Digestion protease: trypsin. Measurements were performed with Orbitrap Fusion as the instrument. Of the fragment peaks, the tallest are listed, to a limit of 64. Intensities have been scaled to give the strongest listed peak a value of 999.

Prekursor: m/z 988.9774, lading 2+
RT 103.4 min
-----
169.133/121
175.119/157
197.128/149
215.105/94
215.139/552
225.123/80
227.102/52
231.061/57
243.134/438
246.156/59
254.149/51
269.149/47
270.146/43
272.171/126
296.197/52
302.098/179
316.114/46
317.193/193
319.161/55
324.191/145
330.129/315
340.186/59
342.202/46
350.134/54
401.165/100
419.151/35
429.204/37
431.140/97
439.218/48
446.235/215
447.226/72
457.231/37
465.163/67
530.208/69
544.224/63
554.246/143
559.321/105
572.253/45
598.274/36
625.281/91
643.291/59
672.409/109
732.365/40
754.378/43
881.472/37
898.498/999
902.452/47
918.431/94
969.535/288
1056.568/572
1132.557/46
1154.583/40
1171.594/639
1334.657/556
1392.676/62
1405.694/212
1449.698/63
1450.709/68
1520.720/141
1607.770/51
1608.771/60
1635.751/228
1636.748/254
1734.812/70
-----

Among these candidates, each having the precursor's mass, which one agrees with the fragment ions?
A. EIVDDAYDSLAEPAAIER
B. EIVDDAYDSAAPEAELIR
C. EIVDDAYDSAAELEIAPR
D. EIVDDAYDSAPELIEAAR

(D)

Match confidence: very high
Peak labels: y1 175.119; a2 215.139; b2-H2O 225.123; int. PE 227.102; int. DD 231.061; b2 243.134; y2 246.156; int. DDA 302.098; y3 317.193; b3-H2O 324.191; int. VDD 330.129; int. PEL 340.186; b3 342.202; int. DAY 350.134; int. VDDA 401.165; y4-NH3 429.204; b4-H2O 439.218; y4 446.235; b4 457.231; int. DDAY 465.163; b5-H2O 554.246; y5 559.321; b5 572.253; b6-H2O 625.281; b6 643.291; y6 672.409; y8-NH3 881.472; y8 898.498; y9 969.535; y10 1056.568; y11 1171.594; y12 1334.657; y13 1405.694; y14 1520.720; y15 1635.751; y15 isotope 1636.748; y16 1734.812
Likely also present: TAPVGTGPYTLGEWVQGDK/2 at m/z 988.49, with b3 270.146; y3 319.161; y6 732.365; y8 918.431; y10 1132.557; y12 1392.676; y13 1449.698; y15 1607.770